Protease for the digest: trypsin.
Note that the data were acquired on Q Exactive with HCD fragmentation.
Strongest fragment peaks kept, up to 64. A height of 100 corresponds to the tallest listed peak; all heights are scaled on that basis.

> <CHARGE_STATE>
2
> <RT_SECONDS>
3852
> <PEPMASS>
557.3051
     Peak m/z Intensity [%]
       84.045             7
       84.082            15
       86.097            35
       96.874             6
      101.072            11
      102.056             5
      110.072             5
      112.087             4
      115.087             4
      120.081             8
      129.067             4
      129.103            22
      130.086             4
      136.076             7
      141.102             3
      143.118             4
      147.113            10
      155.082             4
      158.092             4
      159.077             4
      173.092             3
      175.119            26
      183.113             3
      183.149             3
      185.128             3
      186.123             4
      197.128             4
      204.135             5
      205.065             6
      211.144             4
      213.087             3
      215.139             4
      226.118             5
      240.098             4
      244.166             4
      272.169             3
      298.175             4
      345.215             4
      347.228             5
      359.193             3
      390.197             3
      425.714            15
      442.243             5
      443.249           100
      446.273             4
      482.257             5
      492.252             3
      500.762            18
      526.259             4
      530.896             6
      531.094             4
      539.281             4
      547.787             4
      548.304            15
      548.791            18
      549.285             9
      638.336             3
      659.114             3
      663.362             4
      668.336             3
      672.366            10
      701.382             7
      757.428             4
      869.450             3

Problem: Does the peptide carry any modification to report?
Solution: Yes, the peptide is modified: deamidation on N2.

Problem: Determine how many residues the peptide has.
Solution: 10 residues.

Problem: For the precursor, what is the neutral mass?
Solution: The neutral mass is 1112.596 Da, from (m/z − 1.00728) × 2.

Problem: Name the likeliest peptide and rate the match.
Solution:
* LN[Deamidated]GRPEGLTR | 95%

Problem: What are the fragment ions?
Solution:
ion	m/z
y_8++	443.249
imm(L/I)	86.097
y_1+	175.119
precursor-NH3++	548.791
y_9++	500.762
precursor-H2O++	548.304
y_6+	672.366
imm(E-H2O)	84.045
imm(E)	102.056
b_4+	442.243
y_1-NH3+	158.092
internal-LT-H2O	197.128
y_4+	446.273
imm(R-NH3)	112.087
internal-LT	215.139
b_6+	668.336
y_9-NH3++	492.252

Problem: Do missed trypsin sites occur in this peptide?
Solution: None were missed.